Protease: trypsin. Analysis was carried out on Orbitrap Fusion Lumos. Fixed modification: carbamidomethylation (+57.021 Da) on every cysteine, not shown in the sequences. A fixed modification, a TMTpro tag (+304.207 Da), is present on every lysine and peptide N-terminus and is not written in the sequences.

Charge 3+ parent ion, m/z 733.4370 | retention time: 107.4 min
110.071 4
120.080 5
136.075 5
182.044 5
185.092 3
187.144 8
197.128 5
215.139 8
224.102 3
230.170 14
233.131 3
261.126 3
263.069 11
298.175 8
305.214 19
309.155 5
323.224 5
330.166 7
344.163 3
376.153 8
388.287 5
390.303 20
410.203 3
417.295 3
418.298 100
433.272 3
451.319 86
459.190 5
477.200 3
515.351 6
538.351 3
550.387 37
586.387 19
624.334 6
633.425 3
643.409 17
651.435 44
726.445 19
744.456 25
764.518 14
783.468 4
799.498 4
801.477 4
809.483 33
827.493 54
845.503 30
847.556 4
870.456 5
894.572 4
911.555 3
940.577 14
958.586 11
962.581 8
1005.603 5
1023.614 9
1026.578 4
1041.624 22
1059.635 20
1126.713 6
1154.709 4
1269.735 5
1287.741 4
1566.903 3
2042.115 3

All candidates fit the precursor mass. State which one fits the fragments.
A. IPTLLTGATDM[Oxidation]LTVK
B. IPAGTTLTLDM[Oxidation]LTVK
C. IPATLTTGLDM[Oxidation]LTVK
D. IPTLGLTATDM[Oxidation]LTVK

B
For the b and y ions, the match counts are 9 for A, 15 for B, 11 for C and 9 for D.

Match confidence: 99%
Peak annotations:
internal TL-CO 187.144
internal TL-H2O 197.128
internal TL 215.139
internal M[Oxidation]L-CO 233.131
internal M[Oxidation]L 261.126
internal DM[Oxidation] 263.069
intact tag 305.214
internal TLD 330.166
internal LDM[Oxidation] 376.153
a1 390.303
b1 418.298
y1 451.319
internal TLDM[Oxidation] 477.200
b2 515.351
y2 550.387
b3 586.387
y3-H2O 633.425
b4 643.409
y3 651.435
b5-H2O 726.445
b5 744.456
y4 764.518
b6-H2O 827.493
b6 845.503
y5-CH4SO 847.556
y5 911.555
b7-H2O 940.577
b7 958.586
y6-CH4SO 962.581
y6 1026.578
b8-H2O 1041.624
b8 1059.635
b9-H2O 1154.709
b10-H2O 1269.735
b10 1287.741